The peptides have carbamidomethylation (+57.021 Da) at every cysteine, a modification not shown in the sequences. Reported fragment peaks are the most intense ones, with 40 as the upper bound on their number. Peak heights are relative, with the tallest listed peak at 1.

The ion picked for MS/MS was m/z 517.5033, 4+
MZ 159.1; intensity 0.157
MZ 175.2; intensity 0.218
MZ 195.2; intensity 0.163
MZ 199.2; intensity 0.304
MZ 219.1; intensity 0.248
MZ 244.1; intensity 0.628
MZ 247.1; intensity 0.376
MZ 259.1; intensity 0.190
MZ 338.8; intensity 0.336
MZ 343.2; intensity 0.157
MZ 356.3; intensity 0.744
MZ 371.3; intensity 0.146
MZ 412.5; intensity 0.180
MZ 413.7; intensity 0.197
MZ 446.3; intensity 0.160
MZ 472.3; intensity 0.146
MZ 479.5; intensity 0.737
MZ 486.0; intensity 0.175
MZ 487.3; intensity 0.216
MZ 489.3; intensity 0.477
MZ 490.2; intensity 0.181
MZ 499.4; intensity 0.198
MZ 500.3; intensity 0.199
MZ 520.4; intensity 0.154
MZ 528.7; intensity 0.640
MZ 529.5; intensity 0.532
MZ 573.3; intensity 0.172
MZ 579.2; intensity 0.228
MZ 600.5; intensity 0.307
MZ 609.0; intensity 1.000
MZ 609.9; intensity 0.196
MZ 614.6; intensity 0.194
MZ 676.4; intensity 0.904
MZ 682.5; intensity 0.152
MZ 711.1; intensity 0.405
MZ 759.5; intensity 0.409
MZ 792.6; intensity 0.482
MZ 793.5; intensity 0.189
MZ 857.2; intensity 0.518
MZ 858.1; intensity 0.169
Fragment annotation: {"y1": 175.2, "y5^2+": 356.3, "y6^2+": 413.7, "y7^2+": 479.5, "y9^2+": 609.0, "y10^2+": 682.5, "y12^2+": 792.6, "y13^2+": 857.2, "y14^3+": 614.6, "y4-18": 579.2, "a2": 199.2, "y8^2+ or y12^3+": 528.7, "y11^2+ or y5": 711.1}
Top hit: LLKEYGFCVMDNHRER, almost certain, 99%
Formula: C89H139N27O26S2
Monoisotopic mass: 2065.9826 Da
Error: +0.7 ppm
Backbone bonds with an ion: 9 of 15
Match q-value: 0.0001
Source protein: DNA topoisomerase 1 (Top1, Q04750)
Residues: 336-351
Organism: Mus musculus
Precursor neutral mass: 2065.984 Da
Order taken from the database: Y5-G6, C8-V9, N12-E15

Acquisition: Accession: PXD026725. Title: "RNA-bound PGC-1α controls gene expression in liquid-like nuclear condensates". The sample was sourced from Mus musculus. The peptides result from digestion with trypsin. Expect fragment mass errors of up to 0.5 m/z.